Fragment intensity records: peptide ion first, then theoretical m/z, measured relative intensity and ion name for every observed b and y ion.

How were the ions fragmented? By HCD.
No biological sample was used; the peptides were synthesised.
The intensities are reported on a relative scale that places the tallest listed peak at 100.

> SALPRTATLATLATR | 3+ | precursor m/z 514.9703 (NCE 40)
159.08,37.9 [b2];
175.12,43.8 [y1];
230.65,2.4 [y4^2];
272.16,7.8 [b3];
276.17,14.1 [y2];
281.17,1.2 [y5^2];
347.20,78.0 [y3];
369.21,2.4 [b4];
399.73,0.9 [b8^2];
460.29,56.2 [y4];
525.31,2.9 [b5];
561.34,85.6 [y5];
587.85,2.9 [y11^2];
626.36,4.2 [b6];
632.37,70.4 [y6];
636.38,100.0 [y12^2];
692.92,33.6 [y13^2];
697.40,11.2 [b7];
728.44,8.0 [y14^2];
745.46,12.3 [y7];
798.45,46.7 [b8];
846.50,6.9 [y8];
911.53,19.0 [b9];
917.54,4.3 [y9];
982.57,8.8 [b10];
1018.59,9.9 [y10];
1083.62,3.0 [b11]

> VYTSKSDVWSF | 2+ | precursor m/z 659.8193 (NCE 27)
166.09,50.9 [y1];
253.12,100.0 [y2];
263.14,39.9 [b2];
364.19,7.6 [b3];
439.20,13.8 [y3];
440.72,1.2 [b8^2];
533.76,2.8 [b9^2];
577.28,11.5 [b10^2];
579.31,3.0 [b5];
666.35,3.6 [b6];
781.37,14.9 [b7];
868.42,7.7 [y7];
880.44,47.9 [b8];
955.45,16.6 [y8];
1056.50,80.2 [y9];
1066.52,38.5 [b9];
1153.55,13.7 [b10];
1219.56,11.9 [y10]

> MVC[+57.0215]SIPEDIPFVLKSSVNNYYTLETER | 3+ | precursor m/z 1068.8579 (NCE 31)
175.12,13.9 [y1];
231.12,34.3 [b2];
391.15,42.2 [b3];
405.21,8.4 [y3];
478.18,29.1 [b4];
534.25,8.9 [y4];
591.26,7.0 [b5];
647.34,3.3 [y5];
748.38,12.1 [y6];
852.42,2.2 [y14^2];
908.96,6.8 [y15^2];
911.45,19.7 [y7];
1074.51,3.2 [y8];
1080.55,40.4 [y18^2];
1137.09,13.1 [y19^2];
1188.55,6.8 [y9];
1194.61,6.8 [y20^2];
1279.62,6.7 [b22^2];
1302.60,15.8 [y10];
1307.66,100.0 [y22^2];
1364.20,2.6 [y23^2];
1401.66,6.9 [y11];
1407.71,2.6 [y24^2];
1488.70,17.2 [y12];
1575.73,23.9 [y13];
1703.82,6.9 [y14];
1816.91,7.4 [y15]

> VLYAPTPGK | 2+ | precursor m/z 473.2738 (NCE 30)
147.11,11.4 [y1];
204.13,3.0 [y2];
213.16,46.6 [b2];
250.15,5.7 [y5^2];
301.19,64.3 [y3];
367.20,2.0 [y7^2];
376.22,8.8 [b3];
402.23,6.4 [y4];
423.74,1.7 [y8^2];
447.26,3.1 [b4];
499.29,52.5 [y5];
570.32,32.2 [y6];
645.36,2.6 [b6];
733.39,100.0 [y7];
846.47,14.1 [y8]

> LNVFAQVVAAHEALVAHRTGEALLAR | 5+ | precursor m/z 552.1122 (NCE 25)
175.12,1.4 [y1];
180.12,0.6 [y3^2];
228.13,100.0 [b2];
236.67,0.7 [y4^2];
246.16,2.0 [y2];
327.20,23.4 [b3];
359.24,5.2 [y3];
375.22,2.0 [y10^3];
398.89,2.3 [y11^3];
431.92,2.6 [y12^3];
469.61,1.2 [y13^3];
472.32,0.6 [y4];
474.27,3.6 [b4];
493.29,1.6 [y14^3];
493.79,2.0 [y9^2];
536.31,1.5 [y15^3];
545.31,10.9 [b5];
562.32,13.3 [y10^2];
581.99,15.1 [y16^3];
597.84,17.6 [y11^2];
605.67,14.8 [y17^3];
629.35,58.7 [y18^3];
640.34,1.5 [b12^2];
647.37,9.4 [y12^2];
662.37,89.1 [y19^3];
673.37,8.2 [b6];
675.86,2.1 [b13^2];
695.40,77.6 [y20^3];
703.91,5.4 [y13^2];
729.43,0.8 [y7];
732.40,21.5 [b14^2];
738.08,29.5 [y21^3];
739.43,9.6 [y14^2];
761.76,57.9 [y22^3];
772.44,4.6 [b7];
803.95,5.4 [y15^2];
810.78,34.4 [y23^3];
871.50,0.8 [b8];
872.48,4.0 [y16^2];
908.00,2.8 [y17^2];
943.52,4.8 [y18^2];
993.06,3.0 [y19^2];
1042.59,1.6 [y20^2]

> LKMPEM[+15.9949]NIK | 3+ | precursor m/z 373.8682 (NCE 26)
147.11,34.4 [y1];
242.19,24.2 [b2];
260.20,10.8 [y2];
300.16,2.1 [b5^2];
374.19,41.4 [y6^2];
374.24,50.8 [y3];
439.71,11.8 [y7^2];
503.76,86.8 [y8^2];
521.28,30.1 [y4];
599.32,3.1 [b5];
650.32,14.7 [y5];
747.37,100.0 [y6];
860.40,8.7 [b7];
878.41,17.1 [y7]

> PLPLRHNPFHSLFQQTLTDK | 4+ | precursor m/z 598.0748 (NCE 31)
147.11,12.2 [y1];
211.14,34.4 [b2];
262.14,8.6 [y2];
358.21,6.8 [b9^3];
363.19,13.3 [y3];
403.89,1.9 [b10^3];
432.90,5.5 [b11^3];
470.60,1.9 [b12^3];
476.27,7.4 [y4];
490.76,2.5 [y8^2];
521.27,2.9 [y13^3];
562.31,2.7 [b14^3];
577.32,15.9 [y5];
605.34,7.0 [b10^2];
648.85,7.9 [b11^2];
659.34,18.4 [y11^2];
694.70,2.1 [y17^3];
705.38,15.3 [y6];
705.39,15.3 [b12^2];
727.05,100.0 [y18^3];
764.75,9.8 [y19^3];
778.93,4.0 [b13^2];
781.40,3.9 [y13^2];
833.44,9.6 [y7];
842.96,3.6 [b14^2];
980.50,12.6 [y8];
1093.59,4.2 [y9];
1180.62,7.7 [y10];
1317.68,2.7 [y11]

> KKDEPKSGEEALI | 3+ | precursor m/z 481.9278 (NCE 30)
129.10,8.5 [b2^2];
132.10,37.3 [y1];
245.19,8.0 [y2];
257.20,2.1 [b2];
372.22,2.3 [b3];
472.26,1.7 [y9^2];
500.26,5.7 [b9^2];
501.27,10.6 [b4];
564.78,19.9 [b10^2];
600.30,100.0 [b11^2];
656.84,41.2 [b12^2];
726.41,3.2 [b6];
813.45,3.3 [b7];
1199.59,4.4 [b11]

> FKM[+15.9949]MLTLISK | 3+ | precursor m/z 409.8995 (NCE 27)
147.11,24.6 [y1];
212.11,2.7 [b3^2];
230.66,6.4 [y4^2];
234.14,100.0 [y2];
276.17,11.3 [b2];
277.63,2.7 [b4^2];
281.18,6.6 [y5^2];
347.23,80.4 [y3];
384.69,9.0 [b6^2];
423.21,11.0 [b3];
460.31,55.2 [y4];
540.81,9.8 [y9^2];
554.25,35.9 [b4];
561.36,97.7 [y5];
667.33,9.3 [b5];
674.44,8.9 [y6];
768.38,12.2 [b6];
881.46,2.9 [b7]

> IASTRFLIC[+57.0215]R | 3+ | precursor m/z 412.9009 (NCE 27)
175.12,2.1 [y1];
185.13,5.3 [b2];
272.16,0.1 [b3];
335.15,1.1 [y2];
395.23,0.1 [b7^2];
432.75,6.5 [y6^2];
448.23,1.8 [y3];
483.27,3.2 [y7^2];
526.79,69.4 [y8^2];
561.32,1.1 [y4];
562.31,100.0 [y9^2];
676.38,0.6 [b6];
708.39,1.8 [y5];
789.46,0.9 [b7]

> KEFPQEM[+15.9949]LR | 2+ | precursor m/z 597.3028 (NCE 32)
175.12,18.0 [y1];
258.14,17.6 [b2];
288.20,4.3 [y2];
346.67,1.0 [y5^2];
395.20,39.8 [y6^2];
405.21,41.3 [b3];
435.24,5.0 [y3];
453.70,1.0 [b7^2];
468.73,23.1 [y7^2];
564.28,8.8 [y4];
630.32,1.6 [b5];
692.34,12.9 [y5];
759.37,3.6 [b6];
789.39,100.0 [y6];
906.40,1.1 [b7];
936.46,45.9 [y7];
1019.49,2.3 [b8];
1065.50,26.7 [y8]

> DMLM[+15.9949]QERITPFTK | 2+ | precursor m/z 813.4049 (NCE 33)
147.11,48.7 [y1];
247.07,51.1 [b2];
248.16,96.9 [y2];
360.16,28.8 [b3];
395.23,12.3 [y3];
492.28,100.0 [y4];
507.19,4.6 [b4];
567.77,5.8 [b9^2];
593.33,17.0 [y5];
616.29,4.7 [b10^2];
633.83,4.7 [y10^2];
690.37,15.0 [y11^2];
755.89,16.5 [y12^2];
862.51,14.1 [y7];
920.40,14.2 [b7];
991.56,6.3 [y8];
1033.48,13.3 [b8];
1119.62,20.1 [y9];
1134.53,56.2 [b9];
1378.65,15.5 [b11]

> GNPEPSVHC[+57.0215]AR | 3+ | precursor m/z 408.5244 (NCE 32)
172.07,23.3 [b2];
175.12,7.1 [y1];
246.16,7.1 [y2];
272.13,28.2 [y4^2];
321.66,10.9 [y5^2];
365.18,16.0 [y6^2];
406.19,38.4 [y3];
413.70,100.0 [y7^2];
478.22,1.2 [y8^2];
526.75,1.2 [y9^2];
543.25,53.0 [y4];
642.31,19.0 [y5];
729.35,36.6 [y6];
826.40,65.3 [y7];
955.44,3.5 [y8]